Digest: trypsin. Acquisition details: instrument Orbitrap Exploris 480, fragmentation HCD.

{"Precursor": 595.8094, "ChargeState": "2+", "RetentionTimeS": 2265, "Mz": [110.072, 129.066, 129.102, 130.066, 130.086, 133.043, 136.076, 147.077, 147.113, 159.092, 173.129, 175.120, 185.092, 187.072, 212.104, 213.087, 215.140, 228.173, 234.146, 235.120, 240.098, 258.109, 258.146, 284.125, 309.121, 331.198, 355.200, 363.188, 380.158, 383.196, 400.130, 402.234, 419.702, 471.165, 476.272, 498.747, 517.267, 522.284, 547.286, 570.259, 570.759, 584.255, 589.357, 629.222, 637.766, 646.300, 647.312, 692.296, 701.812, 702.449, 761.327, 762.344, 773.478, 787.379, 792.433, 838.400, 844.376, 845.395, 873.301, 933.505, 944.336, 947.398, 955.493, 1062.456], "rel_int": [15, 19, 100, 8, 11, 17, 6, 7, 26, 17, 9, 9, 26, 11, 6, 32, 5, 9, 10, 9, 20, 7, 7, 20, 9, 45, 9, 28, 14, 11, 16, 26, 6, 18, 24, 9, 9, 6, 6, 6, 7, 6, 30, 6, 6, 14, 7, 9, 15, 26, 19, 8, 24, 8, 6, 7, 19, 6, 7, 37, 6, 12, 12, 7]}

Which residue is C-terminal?
Lysine (K)

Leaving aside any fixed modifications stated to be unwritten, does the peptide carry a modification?
Yes, record carbamidomethylation on C3.

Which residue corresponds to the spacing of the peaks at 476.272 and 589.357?
The two peaks differ by 113.085; this matches leucine or isoleucine (L/I), residue mass 113.084.

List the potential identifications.
EQC[+57.0215]ALLLSEK
Est. probability: 99%
Other contenders: -

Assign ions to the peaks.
{"y1": 147.113, "y3": 363.188, "y4": 476.272, "y5": 589.357, "y7": 773.478, "y8": 933.505, "b2": 258.109, "y1-H2O": 129.102, "y1-NH3": 130.086, "y2-H2O": 258.146, "y9-H2O(2+)": 522.284, "b2-H2O": 240.098, "b3-H2O": 400.130, "b4-H2O": 471.165, "b5-H2O": 584.255, "C(cam) immonium": 133.043}

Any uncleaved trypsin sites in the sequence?
Missed sites: 0.